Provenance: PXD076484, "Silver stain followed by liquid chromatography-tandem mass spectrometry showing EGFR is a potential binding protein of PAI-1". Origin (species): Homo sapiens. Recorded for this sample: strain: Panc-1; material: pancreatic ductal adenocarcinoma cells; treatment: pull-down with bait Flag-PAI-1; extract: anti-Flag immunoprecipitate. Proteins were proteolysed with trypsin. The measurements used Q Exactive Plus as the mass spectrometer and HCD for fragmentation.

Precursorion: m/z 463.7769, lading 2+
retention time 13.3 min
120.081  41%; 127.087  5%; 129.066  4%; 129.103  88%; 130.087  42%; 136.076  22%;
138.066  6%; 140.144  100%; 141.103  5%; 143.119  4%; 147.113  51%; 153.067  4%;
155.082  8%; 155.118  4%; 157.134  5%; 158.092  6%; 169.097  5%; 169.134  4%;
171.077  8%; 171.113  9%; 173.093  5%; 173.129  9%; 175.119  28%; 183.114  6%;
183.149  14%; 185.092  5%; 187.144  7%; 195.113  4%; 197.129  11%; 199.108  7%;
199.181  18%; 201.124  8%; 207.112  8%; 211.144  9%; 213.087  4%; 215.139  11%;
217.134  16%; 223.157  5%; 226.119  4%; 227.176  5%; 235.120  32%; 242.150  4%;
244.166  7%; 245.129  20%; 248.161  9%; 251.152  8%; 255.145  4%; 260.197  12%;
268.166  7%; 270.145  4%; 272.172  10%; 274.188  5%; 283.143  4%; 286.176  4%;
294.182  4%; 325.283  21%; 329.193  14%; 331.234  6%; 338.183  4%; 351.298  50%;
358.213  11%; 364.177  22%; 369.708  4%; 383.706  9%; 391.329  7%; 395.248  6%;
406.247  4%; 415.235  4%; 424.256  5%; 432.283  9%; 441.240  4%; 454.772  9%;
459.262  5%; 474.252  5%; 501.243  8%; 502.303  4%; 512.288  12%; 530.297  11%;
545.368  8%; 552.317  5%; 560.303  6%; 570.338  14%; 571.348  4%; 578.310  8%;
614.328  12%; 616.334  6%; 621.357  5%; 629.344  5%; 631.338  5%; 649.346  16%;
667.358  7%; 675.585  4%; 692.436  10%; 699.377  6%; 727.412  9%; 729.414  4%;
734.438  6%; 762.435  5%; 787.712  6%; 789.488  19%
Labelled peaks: 147.113: y_1 +K, 260.197: y_2 +L, 331.234: y_3 +A, 432.283: y_4 +T, 545.368: y_5 +L, 692.436: y_6 +F, 789.488: y_7 +P, 395.248: y_7++, 235.120: b_2 +HP, 667.358: b_6, 129.103: y_1-H2O, 130.087: y_1-NH3, 364.177: b_3-H2O, 578.310: b_5-H2O, 649.346: b_6-H2O, 762.435: b_7-H2O, 454.772: parent-H2O++, 268.166: internal LTA-H2O, 286.176: internal LTA, 358.213: internal PFL, 459.262: internal PFLT, 530.297: internal PFLTA, 120.081: immonium F
Proposed sequence: HPFLTALK 0.99
Modifications: none; Chemical formula: C45H71N11O10; Theoretical neutral mass: 925.5385 Da; Matched intensity: 37%; Backbone bonds with an ion: 7 of 7; Stretches of unproven order: none